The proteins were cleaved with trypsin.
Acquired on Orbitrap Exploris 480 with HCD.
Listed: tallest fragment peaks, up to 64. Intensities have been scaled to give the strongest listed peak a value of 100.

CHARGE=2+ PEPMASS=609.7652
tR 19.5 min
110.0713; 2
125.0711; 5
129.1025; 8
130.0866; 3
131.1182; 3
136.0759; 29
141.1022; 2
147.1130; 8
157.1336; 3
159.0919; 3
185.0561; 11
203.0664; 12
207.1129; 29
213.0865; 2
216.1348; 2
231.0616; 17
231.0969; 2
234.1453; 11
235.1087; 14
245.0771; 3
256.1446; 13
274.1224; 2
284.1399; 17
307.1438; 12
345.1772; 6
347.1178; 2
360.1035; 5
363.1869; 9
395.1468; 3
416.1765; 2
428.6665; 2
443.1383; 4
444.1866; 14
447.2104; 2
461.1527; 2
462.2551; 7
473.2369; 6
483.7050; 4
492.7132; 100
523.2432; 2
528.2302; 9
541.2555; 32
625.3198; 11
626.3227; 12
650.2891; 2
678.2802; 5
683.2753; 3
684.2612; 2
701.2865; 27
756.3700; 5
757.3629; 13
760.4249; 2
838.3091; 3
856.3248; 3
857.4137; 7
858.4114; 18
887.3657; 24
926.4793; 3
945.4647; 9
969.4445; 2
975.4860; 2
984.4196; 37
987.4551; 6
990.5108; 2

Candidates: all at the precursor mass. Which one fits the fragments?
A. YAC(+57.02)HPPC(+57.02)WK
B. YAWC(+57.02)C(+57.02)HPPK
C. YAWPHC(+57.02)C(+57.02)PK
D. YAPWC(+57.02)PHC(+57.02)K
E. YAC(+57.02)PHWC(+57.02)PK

Choose D, YAPWC(+57.02)PHC(+57.02)K.

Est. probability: 0.99
Marked peaks:
y7²⁺	492.7132
y7	984.4196
y4	541.2555
a2	207.1129
Imm-Y	136.0759
y5	701.2865
y6	887.3657
int PW	284.1399
y6²⁺	444.1866
b2	235.1087
int PW-CO	256.1446
y2	307.1438
y8²⁺	528.2302
y1-H2O	129.1025
y1	147.1130
int PWC(+57.02)PH	678.2802
int PWC(+57.02)PHC(+57.02)	838.3091
y1-NH3	130.0866
int C(+57.02)PH	395.1468
Imm-W	159.0919
y5-NH3	684.2612
Imm-H	110.0713
y4-H2O	523.2432
int WC(+57.02)	347.1178